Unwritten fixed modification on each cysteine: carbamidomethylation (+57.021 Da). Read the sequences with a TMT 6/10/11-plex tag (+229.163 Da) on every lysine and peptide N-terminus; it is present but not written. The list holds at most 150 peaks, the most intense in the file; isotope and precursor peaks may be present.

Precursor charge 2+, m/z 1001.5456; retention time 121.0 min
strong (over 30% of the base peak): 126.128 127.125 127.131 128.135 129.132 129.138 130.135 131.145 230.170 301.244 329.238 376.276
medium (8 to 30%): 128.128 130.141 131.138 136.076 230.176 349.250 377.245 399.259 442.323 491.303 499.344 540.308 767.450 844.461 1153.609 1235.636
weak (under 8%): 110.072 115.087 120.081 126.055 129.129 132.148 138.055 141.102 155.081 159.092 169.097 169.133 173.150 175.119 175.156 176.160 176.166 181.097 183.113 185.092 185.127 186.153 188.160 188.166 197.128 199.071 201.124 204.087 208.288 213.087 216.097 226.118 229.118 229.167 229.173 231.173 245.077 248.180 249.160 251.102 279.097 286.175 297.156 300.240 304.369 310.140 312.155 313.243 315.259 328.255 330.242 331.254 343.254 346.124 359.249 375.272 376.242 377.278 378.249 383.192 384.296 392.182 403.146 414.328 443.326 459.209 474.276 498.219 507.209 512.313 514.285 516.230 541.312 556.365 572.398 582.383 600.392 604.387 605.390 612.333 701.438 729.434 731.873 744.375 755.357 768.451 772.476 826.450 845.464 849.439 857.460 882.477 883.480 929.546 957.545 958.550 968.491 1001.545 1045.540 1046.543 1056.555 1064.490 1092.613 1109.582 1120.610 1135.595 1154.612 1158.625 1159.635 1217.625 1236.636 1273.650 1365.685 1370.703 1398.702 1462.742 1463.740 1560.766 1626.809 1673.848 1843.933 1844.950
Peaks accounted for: 376.276 is y1 +K; 491.303 is y2 +D; 604.387 is y3 +I; 767.450 is y4 +Y; 882.477 is y5 +D; 1045.540 is y6 +Y; 1158.625 is y7 +L; 1273.650 is y8 +D; 1560.766 is y11 +GTE; 1673.848 is y12 +L; 329.238 is b1 +V; 442.323 is b2 +L; 499.344 is b3 +G; 600.392 is b4 +T; 729.434 is b5 +E; 844.461 is b6 +D; 957.545 is b7 +L; 1120.610 is b8 +Y; 1235.636 is b9 +D; 1398.702 is b10 +Y; 1626.809 is b12 +ID; 359.249 is y1-NH3; 474.276 is y2-NH3; 582.383 is b4-H2O; 826.450 is b6-H2O; 1217.625 is b9-H2O; 301.244 is a1; 414.328 is a2; 572.398 is a4; 701.438 is a5; 929.546 is a7; 1092.613 is a8; 1370.703 is a10; 1001.545 is prec++; 201.124 is int DL-CO; 229.118 is int DL; 245.077 is int ED; 251.102 is int YD-CO; 279.097 is int YD; 346.124 is int TED; 392.182 is int DLY; 403.146 is int GTED; 459.209 is int TEDL; 507.209 is int DLYD; 136.076 is Imm-Y; 230.170 is whole tag; 126.128 is reporter; 127.125 is reporter; 127.131 is reporter; 128.128 is reporter; 128.135 is reporter; 129.129 is reporter; 129.132 is reporter; 129.138 is reporter; 130.135 is reporter; 130.141 is reporter; 131.138 is reporter; 131.145 is reporter; 132.148 is reporter isotope; 231.173 is whole tag isotope; 330.242 is b1 isotope; 377.278 is y1 isotope; 443.326 is b2 isotope; 605.390 is y3 isotope; 768.451 is y4 isotope; 845.464 is b6 isotope; 883.480 is y5 isotope; 958.550 is b7 isotope; 1046.543 is y6 isotope; 1159.635 is y7 isotope; 1236.636 is b9 isotope
Assignment: VLGTEDLYDYIDK
Estimated confidence: 0.99
Calculated monoisotopic mass: 2001.0712 Da; Share of listed intensity explained: 75%; Bonds covered: 12 of 12; Neutral mass: 2001.077 Da; Order not fixed by the main ion series: none

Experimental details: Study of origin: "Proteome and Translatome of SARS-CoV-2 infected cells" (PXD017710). The analysed material came from Homo sapiens. Sample conditions: run type: fraction series; material: cells; fraction: 3. Enzymatic digestion was performed using trypsin. Instrument: Q Exactive HF (fragmentation by HCD).